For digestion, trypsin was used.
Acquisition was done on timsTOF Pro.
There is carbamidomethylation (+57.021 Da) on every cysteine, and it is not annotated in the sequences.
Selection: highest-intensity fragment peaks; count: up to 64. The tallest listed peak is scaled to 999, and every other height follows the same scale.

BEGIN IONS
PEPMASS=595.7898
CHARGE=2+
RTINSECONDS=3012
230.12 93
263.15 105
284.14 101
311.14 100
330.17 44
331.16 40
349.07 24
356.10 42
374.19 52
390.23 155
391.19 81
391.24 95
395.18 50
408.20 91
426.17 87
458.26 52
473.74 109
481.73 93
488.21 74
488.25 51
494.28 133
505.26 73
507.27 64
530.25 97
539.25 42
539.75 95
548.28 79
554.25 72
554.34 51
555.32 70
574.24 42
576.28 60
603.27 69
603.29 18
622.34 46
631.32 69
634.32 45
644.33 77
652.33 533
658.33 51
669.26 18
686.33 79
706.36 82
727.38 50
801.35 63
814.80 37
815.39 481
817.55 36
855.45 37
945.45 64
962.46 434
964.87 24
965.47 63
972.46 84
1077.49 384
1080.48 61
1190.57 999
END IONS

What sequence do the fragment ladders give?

Precursor m/z 595.7898, charge 2+, neutral mass 1189.565 Da.

Start at 19.018 (water plus a proton) and follow the y series from the C-terminus:
y 390.23: +371.21 = a gap, left open
y 505.26: +115.03 = D
y 652.33: +147.07 = F
y 815.39: +163.06 = Y
y 962.46: +147.07 = F
y 1077.49: +115.03 = D
From the last y ion to the whole peptide (MH+): 113.08 = L/I

In the b series, reading runs from the N-terminus and begins at a proton (1.007):
b 539.25: +538.24 = a gap, left open
b 686.33: +147.08 = F
b 801.35: +115.02 = D
Delta (MH+ - H2O - last b): 371.21 = a gap, left open

Putting the steps together: LDFYFD<371.21>. This is not a full sequence. Any L could be I.

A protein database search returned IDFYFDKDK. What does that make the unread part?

- KDK: calculated 371.217, observed 371.21
Total: 1189.566 Da calculated, 1189.565 Da from the precursor.

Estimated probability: 99%
Fragment matches: {"y3 +KDK": 390.23, "y4 +D": 505.26, "y5 +F": 652.33, "y6 +Y": 815.39, "y6++": 408.20, "y7 +F": 962.46, "y7++": 481.73, "y8 +D": 1077.49, "b4": 539.25, "b5 +F": 686.33, "b6 +D": 801.35, "y5-H2O": 634.32, "y7-NH3": 945.45, "y8-H2O++": 530.25, "a5": 658.33, "prec": 1190.57, "FY internal": 311.14}